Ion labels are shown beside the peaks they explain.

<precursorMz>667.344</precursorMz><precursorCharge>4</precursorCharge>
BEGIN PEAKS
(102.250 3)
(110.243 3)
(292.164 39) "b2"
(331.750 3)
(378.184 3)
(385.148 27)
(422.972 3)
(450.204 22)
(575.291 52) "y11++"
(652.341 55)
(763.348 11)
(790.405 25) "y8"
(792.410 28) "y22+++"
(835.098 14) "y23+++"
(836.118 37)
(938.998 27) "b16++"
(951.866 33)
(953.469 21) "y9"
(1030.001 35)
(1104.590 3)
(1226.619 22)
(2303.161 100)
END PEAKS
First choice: YKAEEDALRAELKPVYGDSVDVAK - about even
Measured neutral mass: 2665.347 Da

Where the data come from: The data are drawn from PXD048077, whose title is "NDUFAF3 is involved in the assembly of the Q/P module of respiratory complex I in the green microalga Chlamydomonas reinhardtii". The sample under study is from Chlamydomonas reinhardtii. The sample: material: purified mitochondria; extract: immunoprecipitation eluate. Cleavage enzyme: trypsin. The mass spectrometer used for acquisition was Q Exactive.